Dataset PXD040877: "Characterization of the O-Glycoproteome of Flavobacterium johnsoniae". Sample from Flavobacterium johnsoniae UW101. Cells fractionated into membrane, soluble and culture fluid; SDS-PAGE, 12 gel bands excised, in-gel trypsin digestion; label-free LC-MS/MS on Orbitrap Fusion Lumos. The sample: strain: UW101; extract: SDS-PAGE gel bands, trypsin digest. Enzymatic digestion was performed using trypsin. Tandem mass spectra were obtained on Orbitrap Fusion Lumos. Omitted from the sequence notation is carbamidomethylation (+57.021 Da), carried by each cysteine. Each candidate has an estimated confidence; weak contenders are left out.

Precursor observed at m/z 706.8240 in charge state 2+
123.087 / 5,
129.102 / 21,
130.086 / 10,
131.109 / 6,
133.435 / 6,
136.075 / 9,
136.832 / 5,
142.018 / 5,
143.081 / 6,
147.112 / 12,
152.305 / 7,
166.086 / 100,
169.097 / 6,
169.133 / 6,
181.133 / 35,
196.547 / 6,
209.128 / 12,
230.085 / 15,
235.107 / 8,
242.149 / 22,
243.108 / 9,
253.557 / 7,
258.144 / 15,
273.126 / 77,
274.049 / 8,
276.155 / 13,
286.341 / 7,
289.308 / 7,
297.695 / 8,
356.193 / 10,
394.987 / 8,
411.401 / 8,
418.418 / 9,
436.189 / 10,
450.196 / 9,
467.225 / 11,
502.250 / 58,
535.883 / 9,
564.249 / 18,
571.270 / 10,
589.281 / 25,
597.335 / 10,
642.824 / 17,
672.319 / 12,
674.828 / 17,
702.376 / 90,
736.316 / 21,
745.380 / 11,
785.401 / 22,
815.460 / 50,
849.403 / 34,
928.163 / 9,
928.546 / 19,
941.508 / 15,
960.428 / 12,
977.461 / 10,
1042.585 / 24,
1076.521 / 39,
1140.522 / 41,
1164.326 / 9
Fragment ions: y1 at 147.112 | y2 at 276.155 | y4 at 502.250 | y5 at 589.281 | y6 at 736.316 | y7 at 849.403 | y8 at 977.461 | y9 at 1140.522 | b2 at 273.126 | b3 at 436.189 | b4 at 564.249 | y1-H2O at 129.102 | y1-NH3 at 130.086 | y2-H2O at 258.144 | y5-H2O at 571.270 | y6-CH4SO at 672.319 | y7-CH4SO at 785.401 | y8-NH3 at 960.428 | y9-CH4SO at 1076.521 | precursor-CH4SO 2+ at 674.828 | immonium Y at 136.075
Possible identities:
1. (+42.01)-VMYQLM(+15.99)SPEEK [0.85]
2. something unlisted [0.15]
PTMs: acetylation on the N-terminus and oxidation on M6; Intensity explained: 44%; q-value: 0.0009; Taxon: Flavobacterium johnsoniae; Neutral mass: 1411.633 Da